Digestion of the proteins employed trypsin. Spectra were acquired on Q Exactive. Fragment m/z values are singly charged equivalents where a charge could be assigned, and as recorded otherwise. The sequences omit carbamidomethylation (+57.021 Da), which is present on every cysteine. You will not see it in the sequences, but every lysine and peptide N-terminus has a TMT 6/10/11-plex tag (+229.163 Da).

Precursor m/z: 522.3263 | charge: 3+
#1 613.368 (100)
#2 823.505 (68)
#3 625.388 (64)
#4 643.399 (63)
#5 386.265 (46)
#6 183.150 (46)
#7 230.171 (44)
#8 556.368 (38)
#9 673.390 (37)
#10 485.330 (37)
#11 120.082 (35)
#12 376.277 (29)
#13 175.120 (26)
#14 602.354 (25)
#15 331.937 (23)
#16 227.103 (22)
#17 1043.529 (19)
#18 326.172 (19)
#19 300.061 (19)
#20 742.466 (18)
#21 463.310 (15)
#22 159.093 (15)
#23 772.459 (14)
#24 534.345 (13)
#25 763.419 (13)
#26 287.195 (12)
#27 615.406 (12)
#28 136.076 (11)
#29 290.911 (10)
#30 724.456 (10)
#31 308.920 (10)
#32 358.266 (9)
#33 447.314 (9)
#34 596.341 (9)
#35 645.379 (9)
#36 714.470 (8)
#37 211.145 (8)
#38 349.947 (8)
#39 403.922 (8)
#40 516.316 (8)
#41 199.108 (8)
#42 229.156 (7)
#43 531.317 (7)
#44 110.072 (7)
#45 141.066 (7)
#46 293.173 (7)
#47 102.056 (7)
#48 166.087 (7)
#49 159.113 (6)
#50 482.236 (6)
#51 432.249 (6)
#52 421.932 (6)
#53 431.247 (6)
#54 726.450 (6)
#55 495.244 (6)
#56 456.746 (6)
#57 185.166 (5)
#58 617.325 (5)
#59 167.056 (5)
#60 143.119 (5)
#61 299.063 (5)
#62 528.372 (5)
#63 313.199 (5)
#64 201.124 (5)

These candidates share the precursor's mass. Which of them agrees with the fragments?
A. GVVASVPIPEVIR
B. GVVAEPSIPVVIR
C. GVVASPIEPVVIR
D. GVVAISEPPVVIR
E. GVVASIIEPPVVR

Chosen: A (GVVASVPIPEVIR). Count the b and y ions that match: 11 for A, 5 for B, 6 for C, 5 for D and 6 for E.

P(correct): 99%
Fragment assignments:
102.056	imm E
175.120	y1
183.150	internal PI-CO
199.108	internal PE-CO
211.145	internal PI
227.103	internal PE
230.171	tag ion
287.195	b1
326.172	internal PEV
358.266	a2
386.265	b2
485.330	b3
516.316	y4
528.372	a4
556.368	b4
596.341	y5-NH3
613.368	y5
615.406	a5
625.388	b5-H2O
643.399	b5
714.470	a6
724.456	b6-H2O
726.450	y6
742.466	b6
823.505	y7